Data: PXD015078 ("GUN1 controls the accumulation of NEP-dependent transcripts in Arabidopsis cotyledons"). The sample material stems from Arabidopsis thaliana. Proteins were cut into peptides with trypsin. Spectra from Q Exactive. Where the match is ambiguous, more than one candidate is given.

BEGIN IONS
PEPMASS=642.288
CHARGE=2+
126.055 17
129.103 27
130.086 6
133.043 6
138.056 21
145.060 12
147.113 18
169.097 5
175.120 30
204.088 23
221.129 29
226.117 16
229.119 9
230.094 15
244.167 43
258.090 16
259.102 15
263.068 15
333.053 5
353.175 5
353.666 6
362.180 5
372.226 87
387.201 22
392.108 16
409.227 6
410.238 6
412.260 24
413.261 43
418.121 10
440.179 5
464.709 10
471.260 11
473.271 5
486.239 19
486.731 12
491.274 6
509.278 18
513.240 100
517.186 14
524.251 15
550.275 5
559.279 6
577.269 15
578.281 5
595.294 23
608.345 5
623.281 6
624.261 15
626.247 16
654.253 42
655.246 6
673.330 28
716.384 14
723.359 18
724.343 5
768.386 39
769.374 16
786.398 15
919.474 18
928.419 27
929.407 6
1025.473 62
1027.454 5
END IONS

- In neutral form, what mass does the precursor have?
  Using (m/z − 1.00728) × 2, the mass is 1282.561 Da.

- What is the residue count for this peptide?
  12 residues long.

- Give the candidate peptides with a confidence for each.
  SGNPC[+57.0215]C[+57.0215]VHPGAK - confident, 99%

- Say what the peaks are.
    147.113 y(1)
  372.226 y(4)
  509.278 y(5)
  608.345 y(6)
  768.386 y(7)
  928.419 y(8)
  464.709 y(8) 2+
  1025.473 y(9)
  513.240 y(9) 2+
  145.060 b(2)
  259.102 b(3)
  129.103 y(1)-H2O
  130.086 y(1)-NH3
  226.117 PGA internal
  418.121 PC[+57.0215]C[+57.0215] internal
  654.253 PC[+57.0215]C[+57.0215]VH internal
  133.043 imm(C(cam))

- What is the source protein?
  Nuclear transport factor 2 (NTF2) family protein (At3g09250, F4IZV9), residues 136 to 147; the same sequence is also encoded elsewhere (other genes: 2).

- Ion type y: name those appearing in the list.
  y1, y4, y5, y6, y7, y8 and y9.

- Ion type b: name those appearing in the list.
  b2 and b3.

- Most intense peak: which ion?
  The peak at m/z 513.240 is the ion y(9) 2+, which here means the last 9 residues (PCCVHPGAK), charge 2+.